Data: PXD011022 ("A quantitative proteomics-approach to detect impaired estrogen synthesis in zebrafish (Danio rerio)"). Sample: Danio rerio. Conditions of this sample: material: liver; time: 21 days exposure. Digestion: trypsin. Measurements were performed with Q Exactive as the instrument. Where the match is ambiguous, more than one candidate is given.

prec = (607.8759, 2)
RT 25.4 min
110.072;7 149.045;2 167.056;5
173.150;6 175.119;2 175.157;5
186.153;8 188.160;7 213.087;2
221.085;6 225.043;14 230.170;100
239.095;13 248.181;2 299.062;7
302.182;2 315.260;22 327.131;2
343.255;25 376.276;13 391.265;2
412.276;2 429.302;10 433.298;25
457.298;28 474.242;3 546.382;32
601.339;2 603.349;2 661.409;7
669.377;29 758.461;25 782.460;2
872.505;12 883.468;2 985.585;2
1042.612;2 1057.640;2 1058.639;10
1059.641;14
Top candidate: [TMT6plex]-LNPDIGK[TMT6plex] - firm, 99%
PTMs: a TMT 6/10/11-plex tag on the N-terminus and a TMT 6/10/11-plex tag on K7
Calculated mass: 1213.7436 Da
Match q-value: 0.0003
Protein: L-lactate dehydrogenase B-B chain (ldhbb, Q6DGK2)
Protein positions: 215-221
Order taken from the database: none
Assignments:
110.072;7[?] 149.045;2[?] 167.056;5[?]
173.150;6[?] 175.119;2[?] 175.157;5[?]
186.153;8[?] 188.160;7[?] 213.087;2[PD internal]
221.085;6[?] 225.043;14[?] 230.170;100[cleaved tag]
239.095;13[?] 248.181;2[?] 299.062;7[?]
302.182;2[?] 315.260;22[a1] 327.131;2[NPD internal]
343.255;25[b1] 376.276;13[y1] 391.265;2[?]
412.276;2[?] 429.302;10[a2] 433.298;25[y2]
457.298;28[b2] 474.242;3[?] 546.382;32[y3]
601.339;2[?] 603.349;2[?] 661.409;7[y4]
669.377;29[b4] 758.461;25[y5] 782.460;2[b5]
872.505;12[y6] 883.468;2[?] 985.585;2[?]
1042.612;2[?] 1057.640;2[?] 1058.639;10[?]
1059.641;14[?]